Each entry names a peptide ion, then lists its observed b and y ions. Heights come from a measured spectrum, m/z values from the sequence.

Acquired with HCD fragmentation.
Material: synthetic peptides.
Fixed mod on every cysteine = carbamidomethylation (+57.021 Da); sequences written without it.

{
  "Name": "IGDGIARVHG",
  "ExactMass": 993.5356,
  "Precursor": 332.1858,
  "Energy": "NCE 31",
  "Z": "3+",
  "ions": {"539.305": [1000, "y5"], "709.410": [360, "y7"], "355.209": [350, "y7^2"], "213.098": [300, "y2"], "441.233": [170, "y9^2"], "468.268": [120, "y4"], "412.722": [110, "y8^2"], "652.389": [110, "y6"], "326.698": [100, "y6^2"], "171.113": [60, "b2"], "312.167": [50, "y3"], "270.156": [20, "y5^2"], "343.161": [20, "b4"], "286.140": [10, "b3"]}
}

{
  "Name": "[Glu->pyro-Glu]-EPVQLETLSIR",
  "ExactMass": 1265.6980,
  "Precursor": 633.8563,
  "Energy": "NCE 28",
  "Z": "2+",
  "ions": {"718.409": [1000, "y6"], "831.493": [680, "y7"], "436.219": [640, "b4"], "589.367": [440, "y5"], "375.235": [390, "y3"], "549.303": [290, "b5"], "175.119": [180, "y1"], "488.319": [160, "y4"], "209.092": [120, "b2"], "959.552": [120, "y8"], "288.203": [90, "y2"], "480.280": [60, "y8^2"], "678.346": [60, "b6"], "1058.620": [50, "y9"]}
}

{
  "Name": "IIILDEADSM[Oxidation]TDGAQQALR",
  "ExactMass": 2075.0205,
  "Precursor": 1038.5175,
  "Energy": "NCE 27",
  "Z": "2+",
  "ions": {"227.175": [1000, "b2"], "340.259": [860, "b3"], "1308.585": [550, "y12"], "1193.558": [480, "y11"], "743.416": [440, "y7"], "959.490": [430, "y9"], "1379.622": [420, "y13"], "175.119": [340, "y1"], "1623.692": [340, "y15"], "359.240": [330, "y3"], "615.357": [320, "y5"], "858.443": [300, "y8"], "487.299": [290, "y4"], "288.203": [250, "y2"], "1106.526": [230, "y10"], "1508.665": [210, "y14"], "568.370": [190, "b5"], "453.344": [170, "b4"], "1736.776": [170, "y16"], "925.433": [150, "y17^2"], "697.413": [140, "b6"], "883.477": [140, "b8"], "868.891": [130, "y16^2"], "768.450": [110, "b7"], "686.394": [90, "y6"], "970.509": [60, "b9"], "1849.860": [50, "y17"], "812.349": [30, "y15^2"], "1333.619": [30, "b12"], "690.315": [20, "y13^2"], "1117.545": [20, "b10"], "1461.678": [20, "b14"], "1717.795": [20, "b16"]}
}

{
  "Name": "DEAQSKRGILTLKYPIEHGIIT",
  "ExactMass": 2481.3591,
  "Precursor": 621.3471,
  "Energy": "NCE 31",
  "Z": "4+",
  "ions": {"713.052": [1000, "b19^3"], "750.746": [500, "b20^3"], "535.298": [380, "b14^3"], "120.066": [250, "y1"], "233.150": [210, "y2"], "245.077": [170, "b2"], "720.912": [170, "b13^2"], "694.044": [100, "b18^3"], "879.493": [100, "y8"], "648.358": [90, "b17^3"], "656.865": [80, "b12^2"], "802.444": [70, "b14^2"], "788.441": [60, "b21^3"], "440.250": [50, "y8^2"], "600.323": [50, "b11^2"], "316.114": [30, "b3"], "549.799": [30, "b10^2"], "680.405": [30, "y18^3"], "746.770": [30, "y20^3"], "493.257": [20, "b9^2"], "521.782": [20, "y9^2"], "1042.557": [20, "y9"], "540.314": [10, "y5"], "567.649": [10, "b15^3"], "907.512": [10, "b16^2"], "972.033": [10, "b17^2"]}
}

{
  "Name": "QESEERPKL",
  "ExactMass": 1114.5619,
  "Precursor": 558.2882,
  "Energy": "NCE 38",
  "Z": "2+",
  "ions": {"858.468": [1000, "y7"], "642.393": [440, "y5"], "492.741": [230, "b8^2"], "987.511": [220, "y8"], "771.436": [200, "y6"], "513.351": [160, "y4"], "132.102": [110, "y1"], "357.250": [110, "y3"], "258.108": [80, "b2"], "260.197": [70, "y2"]}
}

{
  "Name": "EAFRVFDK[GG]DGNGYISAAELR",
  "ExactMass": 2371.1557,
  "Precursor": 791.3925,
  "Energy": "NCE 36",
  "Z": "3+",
  "ions": {"646.352": [1000, "y6"], "759.436": [680, "y7"], "865.420": [550, "b7"], "979.521": [490, "y9"], "288.203": [300, "y2"], "922.499": [210, "y8"], "175.119": [200, "y1"], "750.393": [190, "b6"], "559.320": [170, "y5"], "504.257": [140, "b4"], "1150.585": [130, "y11"], "603.325": [120, "b5"], "1222.585": [120, "b9"], "1093.564": [110, "y10"], "488.283": [100, "y4"], "201.087": [60, "b2"], "417.246": [40, "y3"]}
}

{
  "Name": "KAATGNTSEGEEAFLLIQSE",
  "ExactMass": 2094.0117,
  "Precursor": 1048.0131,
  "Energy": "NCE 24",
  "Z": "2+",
  "ions": {"753.857": [1000, "b15^2"], "810.399": [949, "b16^2"], "363.151": [680, "y3"], "697.315": [551, "b14^2"], "476.235": [359, "y4"], "974.487": [359, "b19^2"], "866.941": [346, "b17^2"], "589.319": [244, "y5"], "623.781": [231, "b13^2"], "1246.555": [167, "b13"], "702.403": [154, "y6"], "930.971": [141, "b18^2"], "1393.623": [115, "b14"], "1506.707": [115, "b15"], "860.411": [103, "b9"], "148.060": [77, "y1"], "849.472": [77, "y7"], "1046.475": [77, "b11"], "644.336": [64, "b7"], "1175.517": [64, "b12"], "235.092": [51, "y2"], "1619.791": [51, "b16"], "271.176": [38, "b3"], "372.224": [26, "b4"], "543.289": [26, "b6"], "588.262": [26, "b12^2"], "917.432": [26, "b10"], "920.509": [26, "y8"], "200.139": [13, "b2"], "1732.875": [13, "b17"]}
}

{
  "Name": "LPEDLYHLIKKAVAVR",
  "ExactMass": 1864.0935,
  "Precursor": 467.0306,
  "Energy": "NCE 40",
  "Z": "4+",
  "ions": {"175.119": [1000, "y1"], "345.224": [947, "y3"], "515.330": [684, "y5"], "643.425": [474, "y6"], "771.520": [368, "y7"], "444.293": [316, "y4"], "884.604": [263, "y8"], "567.877": [211, "y10^2"], "649.409": [158, "y11^2"], "763.464": [158, "y13^2"], "997.688": [158, "y9"], "211.144": [105, "b2"], "274.187": [105, "y2"], "386.264": [105, "y7^2"], "455.214": [105, "b4"], "499.348": [105, "y9^2"], "827.986": [105, "y14^2"], "322.216": [53, "y6^2"], "442.806": [53, "y8^2"], "705.951": [53, "y12^2"], "868.420": [53, "b7"]}
}

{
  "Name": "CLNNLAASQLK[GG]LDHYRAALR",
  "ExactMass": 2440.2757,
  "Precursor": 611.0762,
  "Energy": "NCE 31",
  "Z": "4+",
  "ions": {"878.484": [1000, "y14^2"], "678.878": [950, "y10^2"], "914.003": [940, "y15^2"], "842.966": [850, "y13^2"], "735.420": [810, "y11^2"], "557.809": [600, "y9^2"], "609.671": [500, "y15^3"], "443.754": [430, "y7^2"], "799.450": [430, "y12^2"], "274.122": [340, "b2"], "562.313": [320, "y13^3"], "585.992": [290, "y14^3"], "615.292": [220, "b5"], "723.394": [220, "y18^3"], "970.545": [220, "y16^2"], "647.366": [210, "y16^3"], "685.380": [210, "y17^3"], "502.208": [200, "b4"], "490.616": [140, "y11^3"], "175.119": [130, "y1"], "388.165": [130, "b3"], "501.267": [130, "y8^2"], "886.501": [120, "y7"], "757.366": [90, "b7"], "375.224": [70, "y6^2"], "452.921": [50, "y10^3"], "533.302": [50, "y12^3"]}
}

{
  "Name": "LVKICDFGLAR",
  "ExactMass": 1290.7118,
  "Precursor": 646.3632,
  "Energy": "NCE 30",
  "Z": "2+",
  "ions": {"540.287": [1000, "y9^2"], "838.388": [600, "y7"], "951.472": [600, "y8"], "1079.567": [270, "y9"], "563.330": [210, "y5"], "589.821": [190, "y10^2"], "454.339": [170, "b4"], "678.357": [100, "y6"], "213.160": [90, "b2"], "175.119": [60, "y1"], "341.255": [60, "b3"], "416.262": [40, "y4"], "729.396": [30, "b6"], "614.369": [20, "b5"]}
}

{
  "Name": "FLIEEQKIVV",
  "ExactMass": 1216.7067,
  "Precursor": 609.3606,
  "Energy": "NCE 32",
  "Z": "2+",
  "ions": {"261.160": [1000, "b2"], "217.155": [390, "y2"], "1001.567": [380, "b8"], "844.477": [330, "y7"], "957.562": [320, "y8"], "888.483": [220, "b7"], "715.435": [150, "y6"], "760.388": [150, "b6"], "458.334": [140, "y4"], "118.086": [100, "y1"], "374.244": [100, "b3"], "586.392": [100, "y5"], "503.286": [70, "b4"], "632.329": [70, "b5"], "444.745": [50, "b7^2"], "1070.646": [50, "y9"], "479.284": [30, "y8^2"], "1100.635": [30, "b9"]}
}